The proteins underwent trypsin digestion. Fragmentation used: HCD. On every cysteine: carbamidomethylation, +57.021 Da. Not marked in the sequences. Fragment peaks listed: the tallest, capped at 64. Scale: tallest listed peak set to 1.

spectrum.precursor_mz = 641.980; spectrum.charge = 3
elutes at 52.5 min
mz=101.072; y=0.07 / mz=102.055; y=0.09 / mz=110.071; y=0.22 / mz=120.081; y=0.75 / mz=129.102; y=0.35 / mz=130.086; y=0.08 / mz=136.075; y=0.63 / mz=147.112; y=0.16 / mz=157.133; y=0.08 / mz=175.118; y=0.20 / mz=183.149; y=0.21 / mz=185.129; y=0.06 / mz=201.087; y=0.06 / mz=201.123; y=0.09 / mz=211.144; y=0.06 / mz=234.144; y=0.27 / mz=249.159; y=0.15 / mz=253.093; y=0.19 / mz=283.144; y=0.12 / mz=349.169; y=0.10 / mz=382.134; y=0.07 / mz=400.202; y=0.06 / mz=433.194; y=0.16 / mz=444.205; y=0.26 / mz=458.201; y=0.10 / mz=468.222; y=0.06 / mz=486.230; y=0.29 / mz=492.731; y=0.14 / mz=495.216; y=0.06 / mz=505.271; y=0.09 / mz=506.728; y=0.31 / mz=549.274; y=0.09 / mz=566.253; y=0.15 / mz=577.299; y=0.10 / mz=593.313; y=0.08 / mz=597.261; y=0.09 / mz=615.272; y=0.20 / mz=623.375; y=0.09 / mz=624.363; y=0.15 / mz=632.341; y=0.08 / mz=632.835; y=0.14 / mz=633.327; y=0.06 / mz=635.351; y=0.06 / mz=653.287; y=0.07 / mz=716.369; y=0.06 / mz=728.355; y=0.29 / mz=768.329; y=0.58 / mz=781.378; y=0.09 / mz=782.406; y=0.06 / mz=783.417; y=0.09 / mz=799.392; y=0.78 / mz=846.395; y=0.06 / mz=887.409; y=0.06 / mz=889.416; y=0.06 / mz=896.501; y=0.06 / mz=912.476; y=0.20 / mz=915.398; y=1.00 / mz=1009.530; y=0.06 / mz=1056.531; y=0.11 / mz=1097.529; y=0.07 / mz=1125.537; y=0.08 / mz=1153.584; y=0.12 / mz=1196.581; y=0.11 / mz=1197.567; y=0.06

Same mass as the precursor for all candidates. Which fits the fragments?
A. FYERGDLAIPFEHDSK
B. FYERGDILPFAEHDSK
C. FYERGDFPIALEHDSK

Answer: C

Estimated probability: 99%
Peak labels: [(102.06, "imm(E)"), (110.07, "imm(H)"), (120.08, "imm(F)"), (129.10, "y1-H2O"), (130.09, "y1-NH3"), (136.08, "imm(Y)"), (147.11, "y1"), (157.13, "internal-IA-CO"), (183.15, "internal-PI-CO"), (185.13, "internal-IA"), (211.14, "internal-PI"), (234.14, "y2"), (253.09, "internal-HD"), (283.14, "a2"), (349.17, "y3"), (382.13, "internal-EHD"), (400.20, "y7++"), (458.20, "b7++"), (468.22, "y4-H2O"), (486.23, "y4"), (495.22, "internal-LEHD"), (505.27, "y9++"), (506.73, "b8++"), (597.26, "y5-H2O"), (615.27, "y5"), (728.36, "y6"), (768.33, "b6"), (781.38, "y7-H2O"), (799.39, "y7"), (889.42, "b15++"), (912.48, "y8"), (915.40, "b7"), (1009.53, "y9"), (1125.54, "b9"), (1196.58, "b10")]